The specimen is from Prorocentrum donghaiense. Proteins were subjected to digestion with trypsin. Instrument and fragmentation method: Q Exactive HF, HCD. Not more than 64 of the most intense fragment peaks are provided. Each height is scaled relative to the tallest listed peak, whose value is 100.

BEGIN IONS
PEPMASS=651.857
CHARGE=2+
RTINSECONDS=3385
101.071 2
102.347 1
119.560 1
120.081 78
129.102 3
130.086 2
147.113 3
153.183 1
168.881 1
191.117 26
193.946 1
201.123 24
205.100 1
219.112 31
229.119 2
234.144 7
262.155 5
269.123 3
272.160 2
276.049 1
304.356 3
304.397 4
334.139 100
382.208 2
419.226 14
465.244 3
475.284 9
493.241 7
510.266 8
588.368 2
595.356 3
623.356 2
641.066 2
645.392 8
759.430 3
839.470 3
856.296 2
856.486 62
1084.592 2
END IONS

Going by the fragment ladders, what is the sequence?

With m/z 651.857 and charge 2+, the precursor has a neutral mass of 1301.699 Da.

The y series is read from the C-terminus and starts from water plus a proton (19.018):
y1 147.113: +128.095 = K
y2 234.144: +87.031 = S
y(n) 475.284: +241.140 = possibly L/I + Q (order not shown)
y(n) 588.368: +113.084 = L/I
y(n) 645.392: +57.024 = G
y(n) 759.430: +114.038 = N
y(n) 856.486: +97.056 = P
y(n) 1084.592: +228.106 = possibly D + L/I, or E + V, or M + P (order not shown)
Delta (MH+ - last y): 218.11 = possibly A + F (order not shown)

b series | from N-terminus | start H+ (1.007):
b2 219.112: +218.105 = possibly A + F (order not shown)
b3 334.139: +115.027 = D

From b 334.139, y 856.486 and the neutral mass: 113.09 = L/I

These singly charged ions give only part of the sequence: {218.105}DLPNGL{241.140}SK. Read L as L or I.

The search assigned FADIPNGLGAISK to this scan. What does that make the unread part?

FA weighs 218.106, for the gap of 218.105.
GAI weighs 241.143, for the gap of 241.140.
Calculated mass 1301.698 Da; observed 1301.699 Da.

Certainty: secure, 99%
Fragment assignments: 120.081 is immonium F | 129.102 is y1-H2O | 130.086 is y1-NH3 | 147.113 is y1 | 191.117 is a2 | 201.123 is int. IS | 219.112 is b2 | 229.119 is int. DI | 234.144 is y2 | 269.123 is int. PNG | 272.160 is int. AIS | 334.139 is b3 | 382.208 is int. IPNG | 475.284 is y5 | 510.266 is int. PNGLGA | 588.368 is y6 | 645.392 is y7 | 759.430 is y8 | 839.470 is y9-NH3 | 856.486 is y9 | 1084.592 is y11